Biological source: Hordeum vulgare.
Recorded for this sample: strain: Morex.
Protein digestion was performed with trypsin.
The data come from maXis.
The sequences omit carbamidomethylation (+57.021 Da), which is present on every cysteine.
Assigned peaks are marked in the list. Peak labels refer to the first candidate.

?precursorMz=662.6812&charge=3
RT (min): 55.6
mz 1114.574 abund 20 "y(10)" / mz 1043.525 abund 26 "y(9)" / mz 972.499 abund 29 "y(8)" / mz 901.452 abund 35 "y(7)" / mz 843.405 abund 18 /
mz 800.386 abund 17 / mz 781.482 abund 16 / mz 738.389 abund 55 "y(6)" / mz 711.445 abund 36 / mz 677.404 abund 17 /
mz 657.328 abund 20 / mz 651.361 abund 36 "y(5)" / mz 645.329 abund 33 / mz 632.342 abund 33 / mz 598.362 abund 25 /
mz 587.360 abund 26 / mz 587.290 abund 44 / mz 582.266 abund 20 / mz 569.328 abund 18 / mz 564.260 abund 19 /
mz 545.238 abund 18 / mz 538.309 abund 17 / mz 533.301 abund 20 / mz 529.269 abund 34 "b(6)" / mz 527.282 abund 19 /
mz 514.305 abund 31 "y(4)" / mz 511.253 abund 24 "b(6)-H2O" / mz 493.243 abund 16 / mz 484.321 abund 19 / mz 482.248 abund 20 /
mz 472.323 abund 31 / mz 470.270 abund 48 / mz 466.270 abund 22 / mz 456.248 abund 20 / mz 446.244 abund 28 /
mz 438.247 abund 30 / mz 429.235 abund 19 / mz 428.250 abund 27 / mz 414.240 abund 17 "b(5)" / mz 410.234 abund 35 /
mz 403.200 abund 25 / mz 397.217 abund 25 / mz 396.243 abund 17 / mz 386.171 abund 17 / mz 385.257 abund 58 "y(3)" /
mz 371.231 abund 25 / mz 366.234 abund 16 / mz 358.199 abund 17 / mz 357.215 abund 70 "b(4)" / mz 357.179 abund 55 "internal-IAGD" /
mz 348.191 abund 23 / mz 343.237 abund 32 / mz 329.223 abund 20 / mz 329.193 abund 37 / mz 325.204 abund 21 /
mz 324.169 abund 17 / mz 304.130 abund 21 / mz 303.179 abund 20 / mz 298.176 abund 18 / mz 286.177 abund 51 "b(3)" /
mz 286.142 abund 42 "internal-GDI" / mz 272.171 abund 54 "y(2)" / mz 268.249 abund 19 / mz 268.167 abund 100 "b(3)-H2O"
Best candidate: ATIAGDIVMAAAYSHELPR
Conf.: firm
Formula: C87H140N24O27S; Precursor mass error: +8.9 ppm; Matched intensity: 40%; Bonds covered: 13 of 18; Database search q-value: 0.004; Protein match: Predicted protein (F2D1P1); Position in protein: 67-85; Cleavage: one end was not made by the enzyme; Order not fixed by the main ion series: A1-I3, I7-M9, P18-R19